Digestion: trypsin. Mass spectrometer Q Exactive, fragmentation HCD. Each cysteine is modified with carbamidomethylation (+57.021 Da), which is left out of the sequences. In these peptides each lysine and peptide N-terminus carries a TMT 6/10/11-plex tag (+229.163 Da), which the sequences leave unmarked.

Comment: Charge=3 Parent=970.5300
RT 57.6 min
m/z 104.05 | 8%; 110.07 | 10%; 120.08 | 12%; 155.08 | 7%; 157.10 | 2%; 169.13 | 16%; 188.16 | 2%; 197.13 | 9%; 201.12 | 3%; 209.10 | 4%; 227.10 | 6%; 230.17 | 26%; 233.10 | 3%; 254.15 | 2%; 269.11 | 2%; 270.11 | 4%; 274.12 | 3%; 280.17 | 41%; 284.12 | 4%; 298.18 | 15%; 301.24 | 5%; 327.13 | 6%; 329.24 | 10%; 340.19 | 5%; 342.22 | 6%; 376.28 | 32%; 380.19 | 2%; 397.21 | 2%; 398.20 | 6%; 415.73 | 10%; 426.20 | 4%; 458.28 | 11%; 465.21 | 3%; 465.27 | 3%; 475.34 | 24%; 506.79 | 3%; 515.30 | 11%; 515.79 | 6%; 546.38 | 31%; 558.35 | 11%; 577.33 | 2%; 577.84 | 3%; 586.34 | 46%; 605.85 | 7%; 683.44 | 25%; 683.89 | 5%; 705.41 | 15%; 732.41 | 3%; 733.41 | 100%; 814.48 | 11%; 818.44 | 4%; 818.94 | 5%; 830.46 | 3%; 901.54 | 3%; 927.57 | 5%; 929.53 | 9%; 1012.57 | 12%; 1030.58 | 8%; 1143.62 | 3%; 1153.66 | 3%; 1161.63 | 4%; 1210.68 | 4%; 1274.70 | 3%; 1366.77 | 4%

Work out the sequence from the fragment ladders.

The precursor ion at m/z 970.5300 carries charge 3+, so its neutral mass is 2908.568 Da.

y ions, from the C-terminus, starting at water plus a proton (19.018):
y1 376.28: +357.26 = K(+229.16)
y2 475.34: +99.06 = V
y3 546.38: +71.04 = A
y4 683.44: +137.06 = H
y5 814.48: +131.04 = M
y6 927.57: +113.09 = L/I
y8 1153.66: +226.09 = a gap, perhaps E + P
y9 1210.68: +57.02 = G
y? 1366.77: +156.09 = a gap, perhaps R, or G + V
How far from the last y ion to MH+? 1542.81 = residues left unassigned

b series read N-terminus first; origin at a proton (1.007):
b1 329.24: +328.23 = V with the terminal +229.16
b2 458.28: +129.04 = E
b3 515.30: +57.02 = G
b4 586.34: +71.04 = A
b5 733.41: +147.07 = F
b6 830.46: +97.05 = P
b7 929.53: +99.07 = V
b8 1030.58: +101.05 = T
b9 1161.63: +131.05 = M
b10 1274.70: +113.07 = L/I

Between the cleavages of b 1274.70 and y 1366.77, by the precursor mass: 269.11 = residues left unassigned

Reading, N- to C-terminus: VEGAFPVTML{269.11}{156.09}G{226.09}LMHAVK (unresolved stretches are given as masses). Mass does not tell L from I, so L stands for either.

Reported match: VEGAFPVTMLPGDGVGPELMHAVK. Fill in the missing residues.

- PGD: calculated 269.101, observed 269.11
- GV: calculated 156.090, observed 156.09
- PE: calculated 226.095, observed 226.09
The whole peptide comes to 2908.560 Da, against 2908.568 measured.

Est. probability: 99%
Interpreted peaks: [(733.41, "b5"), (586.34, "b4"), (280.17, "int PVT-H2O"), (376.28, "y1"), (546.38, "y3"), (230.17, "cleaved tag"), (683.44, "y4"), (475.34, "y2"), (169.13, "int PV-CO"), (298.18, "int PVT"), (705.41, "a5"), (120.08, "immonium F"), (1012.57, "b8-H2O"), (814.48, "y5"), (458.28, "b2"), (515.30, "b3"), (558.35, "a4"), (329.24, "b1"), (110.07, "immonium H"), (929.53, "b7"), (197.13, "int PV"), (1030.58, "b8"), (104.05, "immonium M"), (605.85, "y9++"), (155.08, "int PG"), (227.10, "int PE"), (342.22, "y4++"), (327.13, "int PGDG"), (818.94, "y14++ M+1"), (683.89, "y11++"), (301.24, "a1"), (340.19, "int PEL"), (927.57, "y6"), (1161.63, "b9"), (284.12, "int GPE"), (270.11, "int PGD"), (818.44, "y14++"), (1366.77, "y11"), (426.20, "int PGDGV"), (1210.68, "y9"), (209.10, "int HA"), (1274.70, "b10"), (201.12, "int VT"), (577.84, "y8++ M+1"), (1143.62, "b9-H2O"), (830.46, "b6"), (901.54, "a7"), (1153.66, "y8"), (233.10, "int TM"), (269.11, "int MH"), (577.33, "y8++"), (157.10, "int GV"), (254.15, "int VGP"), (397.21, "int GPEL")]